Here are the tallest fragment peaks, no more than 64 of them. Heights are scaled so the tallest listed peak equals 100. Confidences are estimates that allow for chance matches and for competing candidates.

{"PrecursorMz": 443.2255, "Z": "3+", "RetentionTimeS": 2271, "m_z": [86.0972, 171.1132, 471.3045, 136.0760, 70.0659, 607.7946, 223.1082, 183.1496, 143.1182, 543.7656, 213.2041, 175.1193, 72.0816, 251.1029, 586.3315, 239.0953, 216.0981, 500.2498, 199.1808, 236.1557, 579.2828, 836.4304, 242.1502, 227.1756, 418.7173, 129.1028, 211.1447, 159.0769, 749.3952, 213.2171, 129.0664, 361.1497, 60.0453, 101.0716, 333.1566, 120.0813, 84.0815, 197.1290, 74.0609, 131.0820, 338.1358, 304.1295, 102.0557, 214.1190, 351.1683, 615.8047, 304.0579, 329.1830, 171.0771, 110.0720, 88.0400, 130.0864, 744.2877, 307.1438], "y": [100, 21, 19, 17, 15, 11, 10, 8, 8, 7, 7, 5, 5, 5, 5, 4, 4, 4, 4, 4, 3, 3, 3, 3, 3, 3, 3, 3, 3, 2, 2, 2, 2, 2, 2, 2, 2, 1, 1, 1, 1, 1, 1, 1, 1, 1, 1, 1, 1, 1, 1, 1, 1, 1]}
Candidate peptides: {"LGASYSYDPAKR": "confident, 99%"}
Chemical formula: C59H90N16O19
Matched intensity: 82%
Backbone bonds with an ion: 9 of 11
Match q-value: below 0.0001
Protein match: chitinase (CNAG_03412, J9VT91)
Protein positions: 365-376
Taxon: Cryptococcus neoformans
Peak assignments: Imm-S = 60.05 | Imm-P = 70.07 | Imm-K-NH3 = 84.08 | Imm-L/I = 86.10 | Imm-D = 88.04 | GA-CO internal = 101.07 | GA internal = 129.07 | AS-CO internal = 131.08 | Imm-Y = 136.08 | a2 = 143.12 | AS internal = 159.08 | b2 = 171.11 | y1 = 175.12 | GAS internal = 216.10 | SY-CO internal = 223.11 | y4++ = 236.16 | b3 = 242.15 | SY internal = 251.10 | b4 = 329.18 | SYS internal = 338.14 | y7++ = 418.72 | y4 = 471.30 | y8++ = 500.25 | y9++ = 543.77 | b6 = 579.28 | y5 = 586.33 | y11++ = 607.79 | y6 = 749.40 | y7 = 836.43

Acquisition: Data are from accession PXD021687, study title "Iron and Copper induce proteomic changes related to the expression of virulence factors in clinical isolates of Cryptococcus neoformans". Taxon: Cryptococcus neoformans VNI. Sample details: strain: clinical isolate 2807 (VNI); material: cytoplasmic protein extract of yeast cells; medium: minimal medium. Digest: trypsin. Source instrument: Q Exactive HF.